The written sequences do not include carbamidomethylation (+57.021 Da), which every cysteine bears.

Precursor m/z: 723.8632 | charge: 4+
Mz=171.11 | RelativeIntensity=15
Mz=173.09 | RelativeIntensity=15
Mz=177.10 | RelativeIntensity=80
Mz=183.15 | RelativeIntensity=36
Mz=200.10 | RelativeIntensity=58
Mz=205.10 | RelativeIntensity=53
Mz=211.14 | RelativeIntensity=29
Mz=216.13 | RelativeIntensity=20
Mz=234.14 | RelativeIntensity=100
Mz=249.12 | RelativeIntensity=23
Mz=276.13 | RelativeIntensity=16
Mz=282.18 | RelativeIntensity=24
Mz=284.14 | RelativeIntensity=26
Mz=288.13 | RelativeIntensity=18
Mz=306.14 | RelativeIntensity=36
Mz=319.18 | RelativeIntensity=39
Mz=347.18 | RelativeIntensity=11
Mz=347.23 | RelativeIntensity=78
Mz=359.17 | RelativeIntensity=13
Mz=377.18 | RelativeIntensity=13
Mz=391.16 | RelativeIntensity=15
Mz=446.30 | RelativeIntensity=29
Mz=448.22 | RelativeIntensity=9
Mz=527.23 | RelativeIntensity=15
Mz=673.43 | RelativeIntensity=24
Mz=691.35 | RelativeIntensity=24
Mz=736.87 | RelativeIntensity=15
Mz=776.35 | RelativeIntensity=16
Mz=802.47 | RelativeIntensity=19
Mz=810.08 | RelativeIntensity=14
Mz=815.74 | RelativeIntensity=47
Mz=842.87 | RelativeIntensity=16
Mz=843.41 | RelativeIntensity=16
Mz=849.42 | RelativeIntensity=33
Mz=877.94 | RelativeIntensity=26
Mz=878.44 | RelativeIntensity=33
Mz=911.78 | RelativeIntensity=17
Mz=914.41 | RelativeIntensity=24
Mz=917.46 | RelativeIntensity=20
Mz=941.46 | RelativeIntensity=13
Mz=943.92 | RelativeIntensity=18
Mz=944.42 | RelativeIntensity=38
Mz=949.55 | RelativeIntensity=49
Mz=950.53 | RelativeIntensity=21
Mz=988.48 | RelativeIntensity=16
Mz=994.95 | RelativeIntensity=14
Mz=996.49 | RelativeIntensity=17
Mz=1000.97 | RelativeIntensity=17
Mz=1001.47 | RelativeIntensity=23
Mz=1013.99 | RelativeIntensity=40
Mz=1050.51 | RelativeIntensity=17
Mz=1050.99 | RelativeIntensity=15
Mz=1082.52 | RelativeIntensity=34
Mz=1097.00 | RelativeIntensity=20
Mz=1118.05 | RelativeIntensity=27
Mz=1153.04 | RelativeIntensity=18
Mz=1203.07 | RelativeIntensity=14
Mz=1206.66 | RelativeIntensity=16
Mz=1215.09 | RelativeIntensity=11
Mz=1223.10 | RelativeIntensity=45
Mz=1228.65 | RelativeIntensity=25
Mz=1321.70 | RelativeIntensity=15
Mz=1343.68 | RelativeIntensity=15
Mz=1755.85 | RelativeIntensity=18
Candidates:
1. AAGFTPLAHGSQPWQDGTVFENLVLSK plus a sodium ion in place of a proton (+21.982 Da), site not determined	90%
Protein match: Probable sugar-binding periplasmic protein (PA3190, Q9HZ48)
Location: 176-202
Organism: Pseudomonas aeruginosa
Observed mass: 2891.424 Da
Annotated peaks:
234.14: y2
347.23: y3
446.30: y4
673.43: y6
802.47: y7
949.55: y8
1206.66: y11
1343.68: y12
877.94: y15 2+
1013.99: y18 2+
1082.52: y19 2+
1118.05: y20 2+
1223.10: y22 2+
815.74: y22 3+
849.42: y23 3+
917.46: y25 3+
200.10: b3
347.18: b4
448.22: b5
216.13: y2-H2O
914.41: b18-NH3 2+
1215.09: b23-H2O 2+
319.18: a4
177.10: internal GF-CO
183.15: internal PL-CO
205.10: internal GF
211.14: internal PL
249.12: internal FT
276.13: internal AGF
282.18: internal PLA
284.14: internal PW
288.13: internal GFT-H2O
306.14: internal GFT
377.18: internal AGFT
391.16: internal FEN
878.44: y15 2+ iso1

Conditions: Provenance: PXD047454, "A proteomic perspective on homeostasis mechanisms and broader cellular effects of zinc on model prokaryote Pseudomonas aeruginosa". The sample was sourced from Pseudomonas aeruginosa PAO1. Conditions of this sample: material: cells; medium: M9 minimal medium; time: 16 h (mid-log phase). Cleavage enzyme: trypsin. Data were collected on Q Exactive.